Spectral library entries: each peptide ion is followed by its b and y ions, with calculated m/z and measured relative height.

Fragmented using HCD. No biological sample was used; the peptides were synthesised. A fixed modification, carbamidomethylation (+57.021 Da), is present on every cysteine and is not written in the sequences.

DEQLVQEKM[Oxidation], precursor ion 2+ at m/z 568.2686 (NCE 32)
166.053 27 y1
245.077 60 b2
276.128 2 y4²⁺
294.148 47 y2
325.663 4 y5²⁺
373.135 100 b3
423.191 37 y3
446.234 3 y7²⁺
486.219 34 b4
551.249 44 y4
585.288 6 b5
650.318 66 y5
713.346 1 b6
763.402 34 y6
842.389 1 b7
891.460 9 y7

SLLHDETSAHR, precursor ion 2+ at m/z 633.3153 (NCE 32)
175.119 22 y1
201.123 24 b2
312.178 3 y2
314.207 2 b3
383.215 3 y3
451.266 8 b4
470.247 7 y4
476.715 100 y8²⁺
533.257 33 y9²⁺
566.293 6 b5
571.295 12 y5
589.799 5 y10²⁺
695.336 3 b6
700.337 26 y6
796.384 2 b7
815.364 65 y7
952.423 46 y8
954.453 2 b9
1065.507 9 y9
1091.512 4 b10

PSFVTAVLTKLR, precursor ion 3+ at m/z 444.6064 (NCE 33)
175.119 19 y1
185.092 19 b2
208.653 1 y3²⁺
259.176 8 y4²⁺
288.203 15 y2
315.719 12 y5²⁺
332.160 13 b3
365.253 13 y6²⁺
400.771 6 y7²⁺
416.298 25 y3
431.229 12 b4
451.295 24 y8²⁺
500.829 12 y9²⁺
517.346 100 y4
532.277 9 b5
574.364 6 y10²⁺
603.314 28 b6
617.880 11 y11²⁺
630.430 92 y5
702.382 8 b7
729.498 39 y6
800.535 32 y7
901.583 58 y8
1000.651 14 y9

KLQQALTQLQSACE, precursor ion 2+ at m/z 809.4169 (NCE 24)
148.060 4 y1
242.186 3 b2
308.091 100 y2
370.245 6 b3
379.128 16 y3
456.269 2 b8²⁺
466.160 23 y4
498.303 4 b4
512.811 5 b9²⁺
569.341 10 b5
576.840 7 b10²⁺
594.219 17 y5
620.356 12 b11²⁺
655.875 7 b12²⁺
682.425 30 b6
707.303 14 y6
735.890 12 b13²⁺
783.472 15 b7
835.361 6 y7
911.531 23 b8
936.409 11 y8
1024.615 26 b9
1049.493 3 y9
1120.530 1 y10
1152.674 32 b10
1239.706 11 b11
1248.589 2 y11
1310.743 25 b12
1376.647 1 y12

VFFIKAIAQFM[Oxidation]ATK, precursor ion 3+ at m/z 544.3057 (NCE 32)
147.113 25 y1
247.144 69 b2
248.160 17 y2
307.154 2 y5²⁺
319.198 20 y3
394.213 12 b3
466.233 24 y4
507.297 3 b4
562.810 100 y10²⁺
613.301 48 y5
619.352 19 y11²⁺
692.886 61 y12²⁺
706.429 12 b6
741.360 28 y6
766.421 48 y13²⁺
812.397 83 y7
819.513 3 b7
925.481 59 y8
996.518 87 y9
1124.613 34 y10
1237.697 3 y11

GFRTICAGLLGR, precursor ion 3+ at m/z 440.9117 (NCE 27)
173.116 3 y3²⁺
175.119 10 y1
205.097 1 b2
229.658 5 y4²⁺
231.627 1 b4²⁺
232.140 32 y2
258.169 1 y5²⁺
288.169 5 b5²⁺
293.687 1 y6²⁺
345.224 90 y3
361.198 4 b3
368.184 8 b6²⁺
373.703 6 y7²⁺
403.703 3 b7²⁺
432.213 7 b8²⁺
458.309 32 y4
462.246 10 b4
488.755 1 b9²⁺
515.330 100 y5
558.819 14 y10²⁺
575.330 28 b5
586.367 62 y6
632.353 2 y11²⁺
735.361 10 b6
746.398 15 y7
806.398 5 b7
863.419 23 b8
976.503 5 b9

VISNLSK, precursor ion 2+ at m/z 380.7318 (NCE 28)
147.113 4 y1
213.160 10 b2
234.145 16 y2
300.192 1 b3
331.198 1 y6²⁺
347.229 8 y3
414.235 1 b4
461.272 4 y4
527.319 1 b5
548.304 100 y5
661.388 30 y6

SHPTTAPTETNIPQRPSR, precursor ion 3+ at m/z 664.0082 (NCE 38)
175.119 15 y1
212.103 2 b4²⁺
225.098 100 b2
359.204 13 y3
370.712 2 y6²⁺
484.275 1 y8²⁺
534.799 12 y9²⁺
599.320 1 y10²⁺
649.844 4 y11²⁺
698.371 41 y12²⁺
733.889 12 y13²⁺
740.416 10 y6
784.413 17 y14²⁺
834.937 16 y15²⁺
883.463 75 y16²⁺
1395.734 5 y12

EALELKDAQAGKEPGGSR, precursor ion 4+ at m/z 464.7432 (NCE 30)
175.119 16 y1
201.087 12 b2
237.127 30 y5²⁺
244.133 4 y7³⁺
319.172 4 y3
365.696 5 y7²⁺
376.194 16 y4
394.206 15 y8²⁺
429.725 41 y9²⁺
434.225 23 y13³⁺
443.214 4 b4
471.920 36 y14³⁺
473.247 100 y5
493.754 5 y10²⁺
494.260 7 b14³⁺
513.267 5 b15³⁺
514.934 16 y15³⁺
529.273 7 y11²⁺
535.280 21 b10²⁺
552.629 24 y16³⁺
561.285 7 b17³⁺
576.308 10 y17³⁺
586.786 31 y12²⁺
602.289 23 y6
650.834 19 y13²⁺
707.376 7 y14²⁺
787.406 8 y8

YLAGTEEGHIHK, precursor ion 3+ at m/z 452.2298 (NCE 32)
147.113 43 y1
277.155 45 b2
284.172 46 y2
348.192 3 b3
360.693 4 y6²⁺
397.256 12 y3
425.214 13 y7²⁺
475.738 35 y8²⁺
504.249 55 y9²⁺
506.261 3 b5
534.315 9 y4
539.767 100 y10²⁺
591.336 35 y5
596.309 19 y11²⁺
720.379 31 y6
849.421 22 y7
950.469 11 y8
1007.490 11 y9

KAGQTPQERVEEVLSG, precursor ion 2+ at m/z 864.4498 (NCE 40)
163.071 45 y2
200.139 32 b2
257.161 22 b3
385.219 13 b4
486.267 20 b5
498.765 19 b9²⁺
612.820 42 b11²⁺
677.341 64 b12²⁺
711.378 19 b7
726.876 12 b13²⁺
840.421 44 b8
888.479 28 y8
996.522 10 b9
1017.521 9 y9
1224.633 20 b11
1242.632 100 y11
1343.680 12 y12
1353.676 17 b12
1528.760 6 y14

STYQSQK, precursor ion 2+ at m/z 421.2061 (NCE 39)
147.113 73 y1
189.087 42 b2
275.171 21 y2
327.166 15 y5²⁺
362.203 100 y3
490.262 25 y4
653.325 45 y5
754.373 3 y6

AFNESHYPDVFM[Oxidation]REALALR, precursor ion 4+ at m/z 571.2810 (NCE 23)
219.113 10 b2
333.156 1 b3
478.590 2 y12³⁺
531.220 1 b9²⁺
532.945 2 y13³⁺
561.808 4 y9²⁺
578.631 1 y14³⁺
607.642 7 y15³⁺
611.342 4 y10²⁺
650.656 8 y16³⁺
668.856 2 y11²⁺
686.289 1 b6
688.670 100 y17³⁺
717.382 8 y12²⁺
737.693 11 y18³⁺
798.914 2 y13²⁺

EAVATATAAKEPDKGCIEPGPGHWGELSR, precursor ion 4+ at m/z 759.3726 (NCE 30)
175.119 7 y1
201.087 65 b2
262.151 3 y2
300.155 34 b3
371.193 12 b4
375.235 6 y3
398.200 7 y11³⁺
442.722 10 y7²⁺
472.240 5 b5
504.278 3 y4
519.759 16 y9²⁺
543.277 4 b6
548.270 6 y10²⁺
561.299 25 y5
593.958 5 y16³⁺
596.797 100 y11²⁺
632.300 5 y17³⁺
644.325 3 b7
661.318 5 y12²⁺
664.651 10 y18³⁺
717.860 3 y13²⁺
747.378 28 y6
750.364 22 y20³⁺
763.371 4 b23³⁺
774.043 10 y21³⁺
797.722 11 y22³⁺
797.875 2 y14²⁺
825.397 3 b24³⁺
826.386 13 y15²⁺
831.404 26 y23³⁺
855.083 26 y24³⁺
884.437 6 y7
887.419 3 b26³⁺
888.766 29 y25³⁺
890.433 12 y16²⁺
912.445 41 y26³⁺
941.459 5 y8
945.468 10 y27³⁺
947.947 3 y17²⁺
996.473 22 y18²⁺
1038.512 8 y9
1043.537 3 b11
1060.995 5 y19²⁺
1095.533 6 y10
1125.042 4 y20²⁺
1160.561 5 y21²⁺
1192.586 34 y11
1196.079 4 y22²⁺
1321.628 6 y12